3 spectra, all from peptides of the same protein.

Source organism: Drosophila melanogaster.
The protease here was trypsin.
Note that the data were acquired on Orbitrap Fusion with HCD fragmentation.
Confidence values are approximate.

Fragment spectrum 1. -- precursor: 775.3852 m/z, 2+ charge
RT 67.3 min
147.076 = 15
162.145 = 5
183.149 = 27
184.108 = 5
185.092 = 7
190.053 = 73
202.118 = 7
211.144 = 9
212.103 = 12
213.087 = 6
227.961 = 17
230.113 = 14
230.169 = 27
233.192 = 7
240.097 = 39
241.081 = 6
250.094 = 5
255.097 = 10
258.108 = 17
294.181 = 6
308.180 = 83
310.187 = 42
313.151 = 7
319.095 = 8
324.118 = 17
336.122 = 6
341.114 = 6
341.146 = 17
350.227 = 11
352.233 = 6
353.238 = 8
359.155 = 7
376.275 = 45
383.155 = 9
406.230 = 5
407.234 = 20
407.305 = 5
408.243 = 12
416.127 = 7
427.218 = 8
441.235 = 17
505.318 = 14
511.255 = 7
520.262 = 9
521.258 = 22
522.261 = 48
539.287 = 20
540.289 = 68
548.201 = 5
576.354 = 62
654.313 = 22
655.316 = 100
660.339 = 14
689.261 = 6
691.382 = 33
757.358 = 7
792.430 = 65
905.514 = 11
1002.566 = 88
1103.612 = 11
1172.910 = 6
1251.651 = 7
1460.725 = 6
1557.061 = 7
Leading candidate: (ac)-M(ox)EQTPITDAEK(tmt)
Estimated confidence: 0.99
Labelled peaks:
376.275: y1
505.318: y2
576.354: y3
691.382: y4
792.430: y5
905.514: y6
1002.566: y7
1103.612: y8
190.053: b1
319.095: b2
548.201: b4
255.097: b2-CH4SO
383.155: b3-CH4SO
341.146: internal EQT-H2O
359.155: internal EQT
427.218: internal PITD
230.169: tag ion

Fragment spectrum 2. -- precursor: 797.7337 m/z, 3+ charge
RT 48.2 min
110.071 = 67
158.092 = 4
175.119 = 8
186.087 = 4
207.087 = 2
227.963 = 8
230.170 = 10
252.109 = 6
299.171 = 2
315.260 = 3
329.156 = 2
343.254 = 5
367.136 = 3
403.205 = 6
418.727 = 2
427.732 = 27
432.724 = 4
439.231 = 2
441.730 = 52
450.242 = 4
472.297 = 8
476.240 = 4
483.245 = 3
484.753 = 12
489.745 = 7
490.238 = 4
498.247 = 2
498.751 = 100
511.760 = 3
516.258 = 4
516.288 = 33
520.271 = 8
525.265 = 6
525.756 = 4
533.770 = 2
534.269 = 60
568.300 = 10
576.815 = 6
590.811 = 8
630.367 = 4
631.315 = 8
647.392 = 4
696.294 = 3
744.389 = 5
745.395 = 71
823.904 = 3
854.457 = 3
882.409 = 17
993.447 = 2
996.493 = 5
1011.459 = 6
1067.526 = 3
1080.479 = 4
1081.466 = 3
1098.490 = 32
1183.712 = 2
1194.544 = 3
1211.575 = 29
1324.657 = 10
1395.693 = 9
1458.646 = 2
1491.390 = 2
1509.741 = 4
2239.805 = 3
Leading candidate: (tmt)-IEGTDHNAIISEHNDLGNGR
Estimated confidence: 0.99
Labelled peaks:
175.119: y1
403.205: y4
516.288: y5
631.315: y6
882.409: y8
1011.459: y9
1098.490: y10
1211.575: y11
1324.657: y12
1395.693: y13
1509.741: y14
343.254: b1
472.297: b2
630.367: b4
745.395: b5
441.730: b6++
996.493: b7
498.751: b7++
1067.526: b8
534.269: b8++
590.811: b9++
158.092: y1-NH3
329.156: y3-NH3
993.447: y9-H2O
1080.479: y10-H2O
1081.466: y10-NH3
1194.544: y11-NH3
432.724: b6-H2O++
489.745: b7-H2O++
490.238: b7-NH3++
525.265: b8-H2O++
525.756: b8-NH3++
315.260: a1
186.087: internal NA
252.109: internal HN
299.171: internal NAI
367.136: internal DHN
110.071: imm. H
230.170: tag ion

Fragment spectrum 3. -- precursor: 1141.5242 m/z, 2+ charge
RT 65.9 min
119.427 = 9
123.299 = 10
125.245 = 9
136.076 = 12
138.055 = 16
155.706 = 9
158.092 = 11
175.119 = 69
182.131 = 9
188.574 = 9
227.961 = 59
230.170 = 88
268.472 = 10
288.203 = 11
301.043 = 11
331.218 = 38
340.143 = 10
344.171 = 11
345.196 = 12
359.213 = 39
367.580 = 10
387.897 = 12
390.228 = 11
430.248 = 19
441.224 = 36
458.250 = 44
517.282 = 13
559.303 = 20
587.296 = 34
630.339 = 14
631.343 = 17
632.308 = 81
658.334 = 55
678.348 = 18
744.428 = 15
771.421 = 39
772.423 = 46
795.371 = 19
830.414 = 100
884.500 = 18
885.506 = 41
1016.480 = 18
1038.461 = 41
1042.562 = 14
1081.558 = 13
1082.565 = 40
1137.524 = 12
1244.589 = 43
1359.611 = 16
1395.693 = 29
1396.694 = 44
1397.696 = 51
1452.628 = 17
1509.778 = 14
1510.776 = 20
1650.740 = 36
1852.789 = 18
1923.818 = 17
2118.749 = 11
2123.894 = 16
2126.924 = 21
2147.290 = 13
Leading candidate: (tmt)-EASDYQDVEADATAEPWR
Estimated confidence: 0.99
Labelled peaks:
175.119: y1
458.250: y3
587.296: y4
658.334: y5
830.414: y7
1016.480: y9
1244.589: y11
1359.611: y12
1650.740: y14
1852.789: y16
1923.818: y17
359.213: b1
430.248: b2
517.282: b3
632.308: b4
795.371: b5
1038.461: b7
1137.524: b8
1452.628: b11
158.092: y1-NH3
344.171: y2-NH3
441.224: y3-NH3
331.218: a1
136.076: imm. Y
230.170: tag ion

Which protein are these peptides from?
F-actin-capping protein subunit alpha (cpa, Q9W2N0).

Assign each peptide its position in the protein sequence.
MEQTPITDAEK (1-11), IEGTDHNAIISEHNDLGNGR (65-84), EASDYQDVEADATAEPWR (102-119).

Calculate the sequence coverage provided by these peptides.
They cover 49 of 286 residues (17%).